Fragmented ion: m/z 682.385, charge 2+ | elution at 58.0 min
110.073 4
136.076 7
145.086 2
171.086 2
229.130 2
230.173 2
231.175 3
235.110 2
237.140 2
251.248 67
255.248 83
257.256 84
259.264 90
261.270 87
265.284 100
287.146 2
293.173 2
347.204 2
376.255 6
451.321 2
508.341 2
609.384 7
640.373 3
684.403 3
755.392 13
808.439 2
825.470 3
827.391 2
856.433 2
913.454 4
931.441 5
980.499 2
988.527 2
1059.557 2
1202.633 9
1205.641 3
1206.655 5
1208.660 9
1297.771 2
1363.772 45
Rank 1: [TMTpro]-AYTDTGK[TMTpro]
Match probability: 0.90
Elemental formula: C48[13C]14H100N10[15N]4O19
Calculated monoisotopic mass: 1362.7640 Da
Explained intensity: 14%
Backbone bonds with an ion: 6 of 6
Measured neutral mass: 1362.755 Da
Assignments:
y1	451.32
y2	508.34
y3	609.38
y5	825.47
y6	988.53
b1	376.26
b3	640.37
b4	755.39
b5	856.43
b6	913.45
y5-17	808.44
precursor	1363.77
immonium Y	136.08

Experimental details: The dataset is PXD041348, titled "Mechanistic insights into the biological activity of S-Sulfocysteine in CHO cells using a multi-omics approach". The sample material stems from Cricetulus griseus. The sample: run type: fraction series; strain: CHO-K1 GS; material: cells; extract: tryptic peptides, high pH reversed-phase fraction; fraction: fraction 2. Cleaved with trypsin. Which instrument? timsTOF Pro.